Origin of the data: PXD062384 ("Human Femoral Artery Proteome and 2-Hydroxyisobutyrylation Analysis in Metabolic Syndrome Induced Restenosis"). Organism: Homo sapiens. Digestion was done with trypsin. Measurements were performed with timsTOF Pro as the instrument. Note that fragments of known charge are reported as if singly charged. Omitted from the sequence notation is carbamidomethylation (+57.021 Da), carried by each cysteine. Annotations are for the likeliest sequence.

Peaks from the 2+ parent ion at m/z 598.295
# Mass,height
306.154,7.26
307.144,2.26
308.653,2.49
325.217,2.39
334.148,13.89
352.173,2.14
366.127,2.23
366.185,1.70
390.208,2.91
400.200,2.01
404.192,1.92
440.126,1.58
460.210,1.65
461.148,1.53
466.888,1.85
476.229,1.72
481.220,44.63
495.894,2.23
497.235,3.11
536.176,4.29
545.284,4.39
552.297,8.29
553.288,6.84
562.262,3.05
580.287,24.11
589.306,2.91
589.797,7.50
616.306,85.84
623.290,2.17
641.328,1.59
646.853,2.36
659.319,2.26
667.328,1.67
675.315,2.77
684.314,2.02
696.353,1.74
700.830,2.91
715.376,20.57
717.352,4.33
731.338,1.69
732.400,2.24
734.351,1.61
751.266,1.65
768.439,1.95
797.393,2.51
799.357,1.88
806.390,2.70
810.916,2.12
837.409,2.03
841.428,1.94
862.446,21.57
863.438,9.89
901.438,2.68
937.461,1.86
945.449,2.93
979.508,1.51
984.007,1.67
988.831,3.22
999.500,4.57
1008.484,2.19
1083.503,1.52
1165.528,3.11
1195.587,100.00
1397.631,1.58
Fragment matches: {"y(4)": 390.208, "y(6) +PE": 616.306, "y(6)^2": 308.653, "y(7) +V": 715.376, "y(8) +F": 862.446, "y(9) +H": 999.500, "b(3) +VN[Ammonia-loss]H": 334.148, "b(4) +F": 481.220, "b(5) +V": 580.287, "b(7) +PE": 806.390, "b(6)-H2O": 659.319, "a(3)": 306.154, "a(5)": 552.297, "p": 1195.587}
Proposed peptides:
  VN[Ammonia-loss]HFVPEAGSR: 70%
  anything else: 30%